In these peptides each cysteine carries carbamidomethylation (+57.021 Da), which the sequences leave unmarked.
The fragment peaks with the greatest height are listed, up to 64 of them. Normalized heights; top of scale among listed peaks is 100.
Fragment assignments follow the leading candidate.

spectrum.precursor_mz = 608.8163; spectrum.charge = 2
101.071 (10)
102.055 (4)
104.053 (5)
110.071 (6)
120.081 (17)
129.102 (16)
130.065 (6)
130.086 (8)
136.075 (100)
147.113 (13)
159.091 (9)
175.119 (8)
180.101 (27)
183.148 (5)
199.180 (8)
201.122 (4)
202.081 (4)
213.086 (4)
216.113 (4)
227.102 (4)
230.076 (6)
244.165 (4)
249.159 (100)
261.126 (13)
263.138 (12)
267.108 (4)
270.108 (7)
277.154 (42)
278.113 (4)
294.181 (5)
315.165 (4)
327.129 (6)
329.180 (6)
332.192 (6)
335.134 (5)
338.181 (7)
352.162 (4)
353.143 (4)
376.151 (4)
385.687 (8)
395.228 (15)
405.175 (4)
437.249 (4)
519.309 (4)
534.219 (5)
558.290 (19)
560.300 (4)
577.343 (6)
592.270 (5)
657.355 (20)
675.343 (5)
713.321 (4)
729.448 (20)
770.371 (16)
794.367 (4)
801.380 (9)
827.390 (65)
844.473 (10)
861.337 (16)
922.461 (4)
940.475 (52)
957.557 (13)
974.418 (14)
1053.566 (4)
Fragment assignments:
120.081  imm(F)
129.102  y1-18
130.086  y1-17
136.075  imm(Y)
147.113  y1
213.086  int PD
249.159  a2
270.108  int GPD
277.154  b2
294.181  y2
376.151  int PDY
385.687  y6^2
395.228  y3
558.290  y4
770.371  y6
827.390  y7
922.461  y8-18
940.475  y8
1053.566  y9
First choice: YLIGPDYTFK
Match confidence: 0.99
Mods: none
Molecular formula: C60H85N11O16
Precursor mass error: +0.4 ppm
Intensity explained: 59%
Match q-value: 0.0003
Neutral mass: 1215.618 Da
Apparently also in the isolation window: LM[Oxidation]IDPITGLTK, 2+, precursor 609.34. Ions: b2 261.126, y5 519.309, y7 729.448, y8 844.473, y9 957.557

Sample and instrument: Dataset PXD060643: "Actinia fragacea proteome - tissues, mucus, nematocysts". Species: Actinia fragacea. Recorded for this sample: material: nematocysts; extract: SDT buffer protein extract, trypsin digest. Digest: trypsin. Spectra were acquired on Q Exactive HF.